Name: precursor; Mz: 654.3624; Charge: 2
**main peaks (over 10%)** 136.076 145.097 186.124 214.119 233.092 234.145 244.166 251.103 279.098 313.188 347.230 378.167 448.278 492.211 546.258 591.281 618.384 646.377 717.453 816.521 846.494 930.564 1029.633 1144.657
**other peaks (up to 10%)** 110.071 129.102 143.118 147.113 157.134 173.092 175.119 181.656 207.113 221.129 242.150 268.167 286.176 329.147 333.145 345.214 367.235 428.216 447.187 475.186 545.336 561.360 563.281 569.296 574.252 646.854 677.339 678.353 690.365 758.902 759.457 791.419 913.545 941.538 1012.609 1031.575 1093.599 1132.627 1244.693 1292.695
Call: YDVNVVGLTLSK (confident)
Precursor error: -2.3 ppm; Share of listed intensity explained: 70%; Backbone bonds with an ion: 11 of 11; Precursor neutral mass: 1306.710 Da
Fragment annotation: 717.453 y7, 618.384 y6, 279.098 b2, 930.564 y9, 136.076 imm Y, 816.521 y8, 1029.633 y10, 251.103 a2, 214.119 internal-VN, 448.278 y4, 492.211 b4, 378.167 b3, 234.145 y2, 591.281 b5, 347.230 y3, 313.188 internal-VNV, 186.124 internal-VN-CO, 1144.657 y11, 329.147 internal-DVN, 475.186 b4-NH3, 428.216 internal-DVNV, 574.252 b5-NH3, 561.360 y5, 129.102 y1-H2O, 147.113 y1, 913.545 y9-NH3, 563.281 a5, 1012.609 y10-NH3
Looks chimeric with: TAIAETLQTGQSLTSITPK/3 at m/z 654.02, with 173.092 b2, 244.166 y2, 286.176 b3, 345.214 y3, 646.377 y6, 759.457 y7, 846.494 y8, 1031.575 y10, 1132.627 y11

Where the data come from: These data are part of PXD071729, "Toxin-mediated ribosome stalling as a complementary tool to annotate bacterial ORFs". This sample is of Mycobacterium tuberculosis H37Rv origin. Digestion enzyme: trypsin. Run on Orbitrap Eclipse.